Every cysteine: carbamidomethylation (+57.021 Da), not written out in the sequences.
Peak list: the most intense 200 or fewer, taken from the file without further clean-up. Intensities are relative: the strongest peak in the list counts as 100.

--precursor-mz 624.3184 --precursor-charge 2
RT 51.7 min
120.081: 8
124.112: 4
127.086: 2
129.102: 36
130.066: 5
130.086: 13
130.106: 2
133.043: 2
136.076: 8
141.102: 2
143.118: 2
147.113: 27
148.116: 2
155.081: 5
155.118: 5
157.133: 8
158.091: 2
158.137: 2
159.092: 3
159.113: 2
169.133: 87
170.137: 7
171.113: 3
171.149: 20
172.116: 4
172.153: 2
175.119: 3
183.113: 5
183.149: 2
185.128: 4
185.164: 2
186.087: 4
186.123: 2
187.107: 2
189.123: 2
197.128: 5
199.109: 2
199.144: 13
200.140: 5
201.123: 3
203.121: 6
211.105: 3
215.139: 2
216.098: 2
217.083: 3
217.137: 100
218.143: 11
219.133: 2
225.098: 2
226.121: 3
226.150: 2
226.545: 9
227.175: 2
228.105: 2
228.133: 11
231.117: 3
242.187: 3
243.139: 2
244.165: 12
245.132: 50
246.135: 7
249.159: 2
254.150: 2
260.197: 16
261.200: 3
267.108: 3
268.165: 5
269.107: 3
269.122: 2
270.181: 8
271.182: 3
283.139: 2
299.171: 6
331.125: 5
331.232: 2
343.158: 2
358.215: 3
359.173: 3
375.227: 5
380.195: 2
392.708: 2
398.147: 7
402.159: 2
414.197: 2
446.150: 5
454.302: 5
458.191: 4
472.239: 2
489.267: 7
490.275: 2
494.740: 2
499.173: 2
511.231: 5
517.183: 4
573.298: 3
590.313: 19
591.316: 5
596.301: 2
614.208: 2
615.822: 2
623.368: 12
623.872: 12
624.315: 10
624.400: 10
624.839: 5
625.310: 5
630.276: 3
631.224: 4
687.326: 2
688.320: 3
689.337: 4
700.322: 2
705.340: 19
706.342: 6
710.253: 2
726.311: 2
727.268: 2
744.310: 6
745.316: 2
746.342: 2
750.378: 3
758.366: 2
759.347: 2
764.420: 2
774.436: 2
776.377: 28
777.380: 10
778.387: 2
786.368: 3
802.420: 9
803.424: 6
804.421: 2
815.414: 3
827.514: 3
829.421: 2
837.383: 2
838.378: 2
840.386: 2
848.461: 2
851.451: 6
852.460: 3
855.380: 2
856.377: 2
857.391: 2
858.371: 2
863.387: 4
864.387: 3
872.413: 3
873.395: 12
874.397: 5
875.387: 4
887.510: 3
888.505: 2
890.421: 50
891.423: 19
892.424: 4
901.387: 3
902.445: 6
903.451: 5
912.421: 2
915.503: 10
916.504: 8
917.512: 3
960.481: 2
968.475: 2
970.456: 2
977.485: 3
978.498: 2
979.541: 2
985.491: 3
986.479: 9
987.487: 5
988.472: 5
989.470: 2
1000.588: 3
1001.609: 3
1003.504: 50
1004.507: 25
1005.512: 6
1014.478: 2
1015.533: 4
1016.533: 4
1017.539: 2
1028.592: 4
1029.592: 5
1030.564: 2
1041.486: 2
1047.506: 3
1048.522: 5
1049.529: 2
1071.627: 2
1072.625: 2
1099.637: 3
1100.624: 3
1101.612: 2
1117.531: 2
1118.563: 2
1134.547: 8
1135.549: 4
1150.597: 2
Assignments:
m/z 129.102: y1-H2O
m/z 130.086: y1-NH3
m/z 130.106: y1-H2O isotope
m/z 147.113: y1
m/z 148.116: y1 isotope
m/z 158.091: int NA-CO
m/z 186.087: int NA
m/z 200.140: int LN-CO
m/z 216.098: int TN
m/z 217.083: int DT
m/z 217.137: a2
m/z 228.133: int LN
m/z 242.187: y2-H2O
m/z 245.132: b2
m/z 246.135: b2 isotope
m/z 260.197: y2
m/z 261.200: y2 isotope
m/z 299.171: int LNA
m/z 331.125: int DTN
m/z 343.158: int NDL
m/z 358.215: b3
m/z 359.173: int MLN
m/z 375.227: y3
m/z 402.159: int NADT
m/z 414.197: int LNAD
m/z 446.150: int DTND
m/z 472.239: y4-NH3
m/z 489.267: y4
m/z 490.275: y4 isotope
m/z 590.313: y5
m/z 591.316: y5 isotope
m/z 624.315: p 2+
m/z 687.326: y6-H2O
m/z 688.320: y6-NH3
m/z 705.340: y6
m/z 706.342: y6 isotope
m/z 758.366: y7-H2O
m/z 759.347: y7-NH3
m/z 776.377: y7
m/z 777.380: y7 isotope
m/z 778.387: y7 2nd isotope
m/z 872.413: y8-H2O
m/z 873.395: y8-NH3
m/z 874.397: y8-NH3 isotope
m/z 890.421: y8
m/z 891.423: y8 isotope
m/z 892.424: y8 2nd isotope
m/z 985.491: y9-H2O
m/z 986.479: y9-NH3
m/z 987.487: y9-NH3 isotope
m/z 1003.504: y9
m/z 1004.507: y9 isotope
m/z 1005.512: y9 2nd isotope
m/z 1134.547: y10
m/z 1135.549: y10 isotope
Candidates, best first:
#1 LMLNADTNDLK (0.99)
Error: -0.4 ppm; Matched intensity: 51%; Bonds covered: 10 of 10; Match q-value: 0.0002; Protein: ABC-type multidrug transport system, ATPase and permease component (Ferpe_1073, H9UCD6); Residues: 97-107; Residues whose order the peaks leave open: none
Probable co-eluting peptide: VVALYLEHSQS (2+, m/z 623.33): b2 199.144, b3 270.181, y6 700.322, y7 863.387, y9 1047.506

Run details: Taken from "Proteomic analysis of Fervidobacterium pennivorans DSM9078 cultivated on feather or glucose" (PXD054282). The sample derives from Fervidobacterium pennivorans DSM 9078. Experimental condition: strain: DSM 9078; genome: CP003260. The sample was digested using trypsin. Instrument = Orbitrap Exploris 480.